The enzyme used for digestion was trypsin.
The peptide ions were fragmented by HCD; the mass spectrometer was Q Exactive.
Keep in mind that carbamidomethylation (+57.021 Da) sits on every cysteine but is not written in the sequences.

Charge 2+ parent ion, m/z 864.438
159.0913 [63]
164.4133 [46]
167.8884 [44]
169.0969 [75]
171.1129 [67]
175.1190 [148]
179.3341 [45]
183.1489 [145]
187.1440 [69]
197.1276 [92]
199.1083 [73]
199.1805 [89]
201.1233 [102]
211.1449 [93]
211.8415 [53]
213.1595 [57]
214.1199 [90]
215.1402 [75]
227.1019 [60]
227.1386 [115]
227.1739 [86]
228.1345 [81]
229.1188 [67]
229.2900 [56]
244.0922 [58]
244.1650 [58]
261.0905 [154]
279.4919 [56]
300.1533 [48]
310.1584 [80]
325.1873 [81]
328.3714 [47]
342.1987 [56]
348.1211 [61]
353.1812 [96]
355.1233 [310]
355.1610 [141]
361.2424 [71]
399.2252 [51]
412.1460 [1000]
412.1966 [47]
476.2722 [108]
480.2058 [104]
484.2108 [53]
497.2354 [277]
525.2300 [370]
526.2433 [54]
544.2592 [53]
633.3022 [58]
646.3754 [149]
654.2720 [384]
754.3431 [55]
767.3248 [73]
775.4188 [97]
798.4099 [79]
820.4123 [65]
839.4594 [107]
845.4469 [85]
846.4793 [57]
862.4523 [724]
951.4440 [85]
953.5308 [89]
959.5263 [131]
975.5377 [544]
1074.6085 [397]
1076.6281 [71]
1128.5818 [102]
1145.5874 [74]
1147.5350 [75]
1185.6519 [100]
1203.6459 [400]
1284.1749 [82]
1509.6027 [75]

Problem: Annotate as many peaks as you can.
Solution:
361.24  y3 +TLK
476.27  y4 +D
646.38  y6 +GL
775.42  y7 +E
862.45  y8 +S
975.54  y9 +I
1074.61  y10 +V
1203.65  y11 +E
355.12  b3 +(pyro)-QDQ
412.15  b4 +G
525.23  b5 +L
654.27  b6 +E
497.24  a5
171.11  GL internal
187.14  TL-CO internal
197.13  TL-H2O internal
201.12  IS internal
213.16  VI internal
215.14  TL internal
229.12  EV internal
244.09  DQ internal
300.15  GLE internal
399.23  GLEV internal

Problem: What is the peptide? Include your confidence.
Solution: (pyro)-QDQGLEVISEGLDTLK
Chance of being right: 0.99
Close rivals: none close

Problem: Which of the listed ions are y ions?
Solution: y3, y4, y6, y7, y8, y9, y10 and y11.

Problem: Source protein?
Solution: Syntaxin-71-like (LOC104218712, A0A1U7VMJ0, Nicotiana sylvestris), residues 176 to 191; it is shared, with other genes numbering 1.

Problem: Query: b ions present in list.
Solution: b3, b4, b5 and b6.

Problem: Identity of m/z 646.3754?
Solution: m/z 646.3754 represents y6, namely the last 6 residues (GLDTLK), charge 1+.